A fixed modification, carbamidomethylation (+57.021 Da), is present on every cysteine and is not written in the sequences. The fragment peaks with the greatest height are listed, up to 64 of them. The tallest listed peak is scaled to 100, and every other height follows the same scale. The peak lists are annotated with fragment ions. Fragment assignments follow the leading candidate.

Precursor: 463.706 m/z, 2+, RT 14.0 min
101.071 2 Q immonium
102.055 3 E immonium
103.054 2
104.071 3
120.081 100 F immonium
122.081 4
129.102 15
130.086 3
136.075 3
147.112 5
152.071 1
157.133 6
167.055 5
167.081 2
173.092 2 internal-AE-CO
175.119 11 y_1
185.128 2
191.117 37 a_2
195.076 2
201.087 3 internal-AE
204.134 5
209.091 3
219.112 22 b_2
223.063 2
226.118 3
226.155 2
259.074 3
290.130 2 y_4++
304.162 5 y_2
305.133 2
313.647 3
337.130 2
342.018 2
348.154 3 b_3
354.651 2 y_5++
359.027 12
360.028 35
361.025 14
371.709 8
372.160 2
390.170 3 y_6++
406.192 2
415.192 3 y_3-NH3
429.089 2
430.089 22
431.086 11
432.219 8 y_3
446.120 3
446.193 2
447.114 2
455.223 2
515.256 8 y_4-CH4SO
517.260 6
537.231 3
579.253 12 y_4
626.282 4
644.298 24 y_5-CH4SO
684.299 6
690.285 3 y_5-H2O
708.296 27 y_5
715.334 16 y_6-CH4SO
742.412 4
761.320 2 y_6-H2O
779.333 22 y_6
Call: FAEM[Oxidation]QER
Estimated confidence: 0.99
Other contenders: none
Molecular formula: C38H59N11O14S; Explained intensity: 60%; Cleavages seen: 6 of 6; Source protein: Uncharacterized protein (AXG93_4888s1070, A0A176VH96); Species: Marchantia polymorpha; Neutral mass: 925.397 Da

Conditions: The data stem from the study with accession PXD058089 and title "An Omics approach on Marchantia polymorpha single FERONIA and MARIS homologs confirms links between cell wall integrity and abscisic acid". Organism(s): Marchantia polymorpha. Cleaved with trypsin. The measurements used Q Exactive Plus as the mass spectrometer and HCD for fragmentation.